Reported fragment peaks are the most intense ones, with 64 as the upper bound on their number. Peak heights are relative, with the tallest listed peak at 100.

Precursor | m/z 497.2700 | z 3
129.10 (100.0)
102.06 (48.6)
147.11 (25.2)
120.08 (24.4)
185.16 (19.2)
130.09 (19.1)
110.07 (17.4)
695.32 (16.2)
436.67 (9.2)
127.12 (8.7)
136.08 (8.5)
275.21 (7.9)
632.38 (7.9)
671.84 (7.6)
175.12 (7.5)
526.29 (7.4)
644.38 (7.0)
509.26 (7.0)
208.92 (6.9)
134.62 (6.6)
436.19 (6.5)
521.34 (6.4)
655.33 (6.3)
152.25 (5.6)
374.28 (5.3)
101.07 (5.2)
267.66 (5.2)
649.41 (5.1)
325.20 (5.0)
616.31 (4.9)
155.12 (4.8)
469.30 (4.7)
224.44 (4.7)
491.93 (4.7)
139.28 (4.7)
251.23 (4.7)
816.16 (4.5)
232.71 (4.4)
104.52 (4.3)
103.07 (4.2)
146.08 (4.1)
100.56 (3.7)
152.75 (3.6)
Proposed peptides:
- [+26.0157]-KLEEEGEQFVKK: probable, 85%
Monoisotopic mass: 1488.7824 Da; Mass error: +3.9 ppm; Matched intensity: 65%; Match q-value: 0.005; From protein: Sterol carrier protein 2 (SCP2, P22307); Protein positions: 443-454; Taxon: Homo sapiens; Residues the ladder does not order: L2-E4, G6-E7
Explained peaks: y1-H2O (129.10) | E immonium (102.06) | y1 (147.11) | F immonium (120.08) | y1-NH3 (130.09) | b6-NH3 (695.32) | a1 (127.12) | y2 (275.21) | y5-NH3 (632.38) | b4 (526.29) | b4-NH3 (509.26) | y4 (521.34) | b5 (655.33) | y3 (374.28) | Q immonium (101.07) | y5 (649.41) | y5 2+ (325.20) | b1 (155.12)

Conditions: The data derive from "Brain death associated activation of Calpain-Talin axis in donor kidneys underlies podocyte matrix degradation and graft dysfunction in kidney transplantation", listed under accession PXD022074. Organism of origin: Homo sapiens. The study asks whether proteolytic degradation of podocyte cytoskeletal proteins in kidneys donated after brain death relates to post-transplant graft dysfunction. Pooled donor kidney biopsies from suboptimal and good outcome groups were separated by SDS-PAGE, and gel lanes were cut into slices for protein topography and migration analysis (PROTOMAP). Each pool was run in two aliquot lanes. Recorded for this sample: run type: fraction series; material: kidney cortex biopsy, pooled; fraction: gel slice 23. The sample was digested using trypsin. The experiment used Q Exactive HF as its mass spectrometer.